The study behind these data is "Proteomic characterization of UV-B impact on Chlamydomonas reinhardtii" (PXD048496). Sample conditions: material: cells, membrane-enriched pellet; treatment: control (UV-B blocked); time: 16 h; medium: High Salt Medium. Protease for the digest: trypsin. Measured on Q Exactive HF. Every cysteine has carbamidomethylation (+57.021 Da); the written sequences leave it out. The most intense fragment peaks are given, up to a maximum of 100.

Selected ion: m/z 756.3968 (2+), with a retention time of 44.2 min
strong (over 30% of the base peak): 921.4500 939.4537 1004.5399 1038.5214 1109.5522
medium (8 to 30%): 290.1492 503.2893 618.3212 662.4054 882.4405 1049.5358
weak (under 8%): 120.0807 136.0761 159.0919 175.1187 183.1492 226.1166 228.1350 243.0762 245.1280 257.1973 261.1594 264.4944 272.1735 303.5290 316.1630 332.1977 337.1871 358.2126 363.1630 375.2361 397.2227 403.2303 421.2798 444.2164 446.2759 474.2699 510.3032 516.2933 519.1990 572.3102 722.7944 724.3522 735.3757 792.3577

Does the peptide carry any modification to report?
Negative.

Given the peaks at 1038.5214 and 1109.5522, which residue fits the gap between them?
A residue mass of 71.0371, that of alanine (A), matches the observed gap of 71.0308.

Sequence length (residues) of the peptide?
It has 14 residues.

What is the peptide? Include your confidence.
AAFLAVGTYDQTVR
Estimated confidence: 0.99

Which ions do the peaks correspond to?
y8 939.4537 | y9 1038.5214 | y10 1109.5522 | y8-H2O 921.4500 | y4 503.2893 | b3 290.1492 | y7 882.4405 | y5 618.3212 | b5 474.2699 | b4 403.2303 | F immonium 120.0807 | y1 175.1187 | a5 446.2759 | y3-NH3 358.2126 | int. AFL 332.1977 | y3 375.2361 | Y immonium 136.0761 | int. FL 261.1594 | int. AVG 228.1350

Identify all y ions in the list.
y1, y3, y4, y5, y7, y8, y9 and y10.

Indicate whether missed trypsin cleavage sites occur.
No missed sites.